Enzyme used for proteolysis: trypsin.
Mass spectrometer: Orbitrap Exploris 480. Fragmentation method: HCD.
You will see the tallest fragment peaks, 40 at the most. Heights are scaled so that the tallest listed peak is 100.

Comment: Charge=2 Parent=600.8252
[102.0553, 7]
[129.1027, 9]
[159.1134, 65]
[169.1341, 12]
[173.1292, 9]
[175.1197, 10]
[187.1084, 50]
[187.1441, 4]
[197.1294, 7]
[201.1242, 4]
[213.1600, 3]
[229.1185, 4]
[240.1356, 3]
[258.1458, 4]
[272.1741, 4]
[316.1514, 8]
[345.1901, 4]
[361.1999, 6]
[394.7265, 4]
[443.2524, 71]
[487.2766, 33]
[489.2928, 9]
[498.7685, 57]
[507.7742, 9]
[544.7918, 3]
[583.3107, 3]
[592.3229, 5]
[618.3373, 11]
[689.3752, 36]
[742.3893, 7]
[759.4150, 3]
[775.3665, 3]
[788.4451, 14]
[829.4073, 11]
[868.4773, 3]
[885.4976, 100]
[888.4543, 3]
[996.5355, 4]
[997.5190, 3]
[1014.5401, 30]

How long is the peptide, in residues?
10 residues in total.

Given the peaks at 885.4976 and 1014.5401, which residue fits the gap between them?
Gap of 129.0425 observed, consistent with residue mass 129.0426 for glutamate (E).

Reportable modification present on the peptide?
Modifications to report: none.

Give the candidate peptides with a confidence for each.
#1 SVEPVAEKWR	firm, 99%

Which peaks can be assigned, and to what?
102.0553 is immonium E, 159.1134 is a2, 169.1341 is int(PV-CO), 175.1197 is y1, 187.1084 is b2, 197.1294 is int(PV), 201.1242 is int(VE-CO), 229.1185 is int(VE), 240.1356 is int(EK-H2O), 258.1458 is int(EK), 316.1514 is b3, 345.1901 is y5^2, 361.1999 is y2, 394.7265 is y6^2, 443.2524 is y7^2, 489.2928 is y3, 498.7685 is y8-H2O^2, 507.7742 is y8^2, 583.3107 is b6, 618.3373 is y4, 689.3752 is y5, 788.4451 is y6, 868.4773 is y7-NH3, 885.4976 is y7, 996.5355 is y8-H2O, 997.5190 is y8-NH3, 1014.5401 is y8

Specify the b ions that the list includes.
b2, b3 and b6.

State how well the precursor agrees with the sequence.
Calc. m/z 600.8222, error +5.0 ppm.